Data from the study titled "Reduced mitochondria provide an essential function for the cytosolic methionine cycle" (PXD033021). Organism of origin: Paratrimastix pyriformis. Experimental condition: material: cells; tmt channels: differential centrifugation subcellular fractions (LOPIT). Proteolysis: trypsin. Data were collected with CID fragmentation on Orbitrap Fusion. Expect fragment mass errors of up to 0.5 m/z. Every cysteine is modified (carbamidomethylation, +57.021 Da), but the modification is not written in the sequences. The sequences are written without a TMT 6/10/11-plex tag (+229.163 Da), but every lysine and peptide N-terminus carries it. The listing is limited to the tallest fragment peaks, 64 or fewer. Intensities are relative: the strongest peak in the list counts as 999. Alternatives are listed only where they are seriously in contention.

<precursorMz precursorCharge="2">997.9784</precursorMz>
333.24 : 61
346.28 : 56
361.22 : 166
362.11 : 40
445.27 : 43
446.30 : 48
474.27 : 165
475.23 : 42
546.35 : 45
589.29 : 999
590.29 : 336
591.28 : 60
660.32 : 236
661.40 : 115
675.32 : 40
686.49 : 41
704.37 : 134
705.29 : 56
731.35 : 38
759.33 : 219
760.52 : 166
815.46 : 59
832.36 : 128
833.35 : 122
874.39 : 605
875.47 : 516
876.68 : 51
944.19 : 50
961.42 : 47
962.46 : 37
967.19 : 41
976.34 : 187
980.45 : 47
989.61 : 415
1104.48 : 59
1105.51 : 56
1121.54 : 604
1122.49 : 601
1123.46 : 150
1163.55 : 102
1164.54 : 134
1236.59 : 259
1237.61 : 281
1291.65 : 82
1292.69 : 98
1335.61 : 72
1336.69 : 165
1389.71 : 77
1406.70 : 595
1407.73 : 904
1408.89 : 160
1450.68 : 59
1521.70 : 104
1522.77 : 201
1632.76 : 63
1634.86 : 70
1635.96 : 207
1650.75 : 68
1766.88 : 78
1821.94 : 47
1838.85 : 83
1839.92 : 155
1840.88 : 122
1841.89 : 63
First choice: MLDAVDCEQGTTVGGGR, probability 99%
Modified residues: only the fixed ones
Formula: C77[13C]4H136N23[15N]O30S2
Theoretical neutral mass: 1993.9400 Da
Explained intensity: 54%
Bond coverage: 12 of 16
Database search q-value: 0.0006
From protein: serine--tRNA ligase (PAPYR_8621, A0ABQ8UAB9)
Position in protein: 177-193
Neutral mass: 1993.942 Da
Order not fixed by the main ion series: G10-T11, G14-R17
Labelled peaks:
589.29	b3+
874.39	b6+
1121.54	y11+
1406.70	y14+
590.29	b3+ isotope
1236.59	y12+
660.32	b4+
759.33	b5+
1522.77	a12+
361.22	b1+
474.27	b2+
704.37	y8+
832.36	y9+
661.40	b4+ isotope
1521.70	y15+
1163.55	b8+
1291.65	b9+
1389.71	y14-NH3+
1335.61	y13+
1634.86	y16+
1632.76	b13-NH3+
333.24	a1+
815.46	y9-NH3+
1104.48	y11-NH3+
705.29	y8+ isotope
346.28	y4+
446.30	a2+
961.42	y10+
546.35	y6+
445.27	y5+
475.23	b2+ isotope
686.49	y8-H2O+
362.11	b1+ isotope
731.35	a5+